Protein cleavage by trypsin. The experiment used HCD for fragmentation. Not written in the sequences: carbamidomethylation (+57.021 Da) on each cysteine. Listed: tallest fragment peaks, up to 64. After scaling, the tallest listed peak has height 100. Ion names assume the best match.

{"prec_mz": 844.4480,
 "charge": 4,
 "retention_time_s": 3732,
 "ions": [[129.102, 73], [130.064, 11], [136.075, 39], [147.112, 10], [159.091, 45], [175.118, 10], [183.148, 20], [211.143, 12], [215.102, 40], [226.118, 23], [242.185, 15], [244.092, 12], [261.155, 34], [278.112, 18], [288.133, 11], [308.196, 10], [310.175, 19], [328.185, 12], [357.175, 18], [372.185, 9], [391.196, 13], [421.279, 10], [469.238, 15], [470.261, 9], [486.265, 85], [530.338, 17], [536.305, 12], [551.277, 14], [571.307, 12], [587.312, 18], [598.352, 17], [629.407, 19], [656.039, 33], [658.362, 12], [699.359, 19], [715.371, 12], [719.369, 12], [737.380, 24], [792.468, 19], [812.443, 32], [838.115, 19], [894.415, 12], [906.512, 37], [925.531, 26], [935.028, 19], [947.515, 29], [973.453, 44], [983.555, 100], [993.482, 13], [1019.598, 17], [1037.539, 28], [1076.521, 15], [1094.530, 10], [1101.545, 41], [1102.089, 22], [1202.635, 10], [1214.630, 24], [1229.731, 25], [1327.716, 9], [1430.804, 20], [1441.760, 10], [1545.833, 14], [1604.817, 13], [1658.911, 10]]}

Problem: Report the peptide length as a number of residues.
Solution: Peptide length = 30 residues.

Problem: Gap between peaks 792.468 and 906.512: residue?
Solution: Gap: 114.044 | Match: asparagine (N) | Residue mass: 114.043

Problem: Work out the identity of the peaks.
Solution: 175.118 y(1)+, 530.338 y(4)+, 629.407 y(5)+, 792.468 y(6)+, 906.512 y(7)+, 1019.598 y(8)+, 1229.731 y(10)+, 1430.804 y(13)+, 1545.833 y(14)+, 1658.911 y(15)+, 935.028 y(17)++, 983.555 y(18)++, 656.039 y(18)+++, 894.415 b(8)+, 993.482 b(9)+, 1094.530 b(10)+, 357.175 b(7)-H2O++, 1076.521 b(10)-H2O+, 308.196 int PPI, 391.196 int INY, 421.279 int PPII, 536.305 int PPIID, 136.075 immonium Y, 159.091 immonium W

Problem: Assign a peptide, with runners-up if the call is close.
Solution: {"EISKDSAYVTWEPPIIDGGSPIINYVVQKR": 0.99}

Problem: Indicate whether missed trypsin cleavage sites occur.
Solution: Cleavage did not occur after K4 and K29; the total is 2.